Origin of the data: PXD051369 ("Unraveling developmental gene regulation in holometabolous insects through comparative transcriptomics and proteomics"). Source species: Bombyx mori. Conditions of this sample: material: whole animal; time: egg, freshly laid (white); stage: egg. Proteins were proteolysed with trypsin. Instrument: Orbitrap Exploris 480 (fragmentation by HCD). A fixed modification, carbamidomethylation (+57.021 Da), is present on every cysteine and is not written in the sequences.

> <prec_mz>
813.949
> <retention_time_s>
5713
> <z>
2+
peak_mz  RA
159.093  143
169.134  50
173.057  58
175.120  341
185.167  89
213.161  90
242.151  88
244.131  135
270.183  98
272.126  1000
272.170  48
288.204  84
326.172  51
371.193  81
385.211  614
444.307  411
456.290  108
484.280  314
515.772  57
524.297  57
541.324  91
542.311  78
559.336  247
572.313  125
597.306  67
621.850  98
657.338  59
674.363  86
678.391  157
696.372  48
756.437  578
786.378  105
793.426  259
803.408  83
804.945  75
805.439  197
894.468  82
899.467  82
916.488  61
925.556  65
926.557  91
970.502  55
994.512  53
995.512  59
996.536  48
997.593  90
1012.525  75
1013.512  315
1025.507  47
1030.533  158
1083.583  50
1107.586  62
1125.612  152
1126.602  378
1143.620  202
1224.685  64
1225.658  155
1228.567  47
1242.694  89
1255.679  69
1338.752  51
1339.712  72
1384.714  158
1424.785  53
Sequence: DGVLVINIEDDRIR, secure, 99%
Modifications: none
Formula: C69H119N21O24
Explained intensity: 77%
Precursor neutral mass: 1625.883 Da
Matched peaks:
173.057 → b2
175.120 → y1
185.167 → int(VL-CO)
213.161 → int(VL)
244.131 → a3
270.183 → int(GVL)
272.126 → b3
288.204 → y2
385.211 → b4
444.307 → y3
484.280 → b5
515.772 → y8^2+
541.324 → y4-H2O
542.311 → y4-NH3
559.336 → y4
572.313 → y9^2+
621.850 → y10^2+
657.338 → y5-NH3
674.363 → y5
678.391 → y11^2+
756.437 → y13^2+
786.378 → y6-NH3
803.408 → y6
804.945 → prec-H2O^2+
805.439 → prec-NH3^2+
899.467 → y7-NH3
916.488 → y7
1012.525 → y8-H2O
1013.512 → y8-NH3
1030.533 → y8
1125.612 → y9-H2O
1126.602 → y9-NH3
1143.620 → y9
1224.685 → y10-H2O
1225.658 → y10-NH3
1242.694 → y10
1338.752 → y11-NH3
Probably co-isolated: ANSLELYHGNEWMTPVATSYR, charge 3, m/z 813.72; its peaks: y5 597.306, y6 696.372, y7 793.426, b11 1228.567